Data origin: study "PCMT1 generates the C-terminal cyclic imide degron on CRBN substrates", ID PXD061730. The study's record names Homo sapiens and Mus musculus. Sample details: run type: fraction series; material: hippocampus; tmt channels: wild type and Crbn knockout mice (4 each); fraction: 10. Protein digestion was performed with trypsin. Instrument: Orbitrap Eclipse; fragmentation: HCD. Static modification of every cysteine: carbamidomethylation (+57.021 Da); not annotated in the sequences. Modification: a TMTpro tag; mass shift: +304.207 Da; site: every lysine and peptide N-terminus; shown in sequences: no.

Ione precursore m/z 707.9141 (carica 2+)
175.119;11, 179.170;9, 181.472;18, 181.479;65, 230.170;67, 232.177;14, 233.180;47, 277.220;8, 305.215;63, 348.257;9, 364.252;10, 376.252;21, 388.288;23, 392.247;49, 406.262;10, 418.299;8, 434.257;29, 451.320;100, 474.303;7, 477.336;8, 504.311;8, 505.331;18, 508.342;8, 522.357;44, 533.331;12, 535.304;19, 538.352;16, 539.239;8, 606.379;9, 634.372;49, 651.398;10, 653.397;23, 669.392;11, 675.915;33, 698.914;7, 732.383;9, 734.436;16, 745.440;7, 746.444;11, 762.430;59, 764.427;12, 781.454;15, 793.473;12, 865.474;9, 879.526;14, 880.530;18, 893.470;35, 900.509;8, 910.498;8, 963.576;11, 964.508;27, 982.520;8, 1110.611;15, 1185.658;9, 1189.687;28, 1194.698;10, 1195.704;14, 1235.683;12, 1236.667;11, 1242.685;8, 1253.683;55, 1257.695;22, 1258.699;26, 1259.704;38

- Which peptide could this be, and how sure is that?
  SLEQMAK [99%]

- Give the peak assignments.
  m/z 451.320: y(1)
m/z 522.357: y(2)
m/z 653.397: y(3)
m/z 781.454: y(4)
m/z 910.498: y(5)
m/z 392.247: b(1)
m/z 505.331: b(2)
m/z 634.372: b(3)
m/z 762.430: b(4)
m/z 893.470: b(5)
m/z 964.508: b(6)
m/z 764.427: y(4)-NH3
m/z 364.252: a(1)
m/z 477.336: a(2)
m/z 606.379: a(3)
m/z 734.436: a(4)
m/z 865.474: a(5)
m/z 698.914: precursor-H2O^2
m/z 305.215: whole tag

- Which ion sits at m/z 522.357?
  The ion y(2) accounts for m/z 522.357: the last 2 residues (AK), charge 1+.

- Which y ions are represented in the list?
  y1, y2, y3, y4 and y5.

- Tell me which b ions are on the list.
  b1, b2, b3, b4, b5 and b6.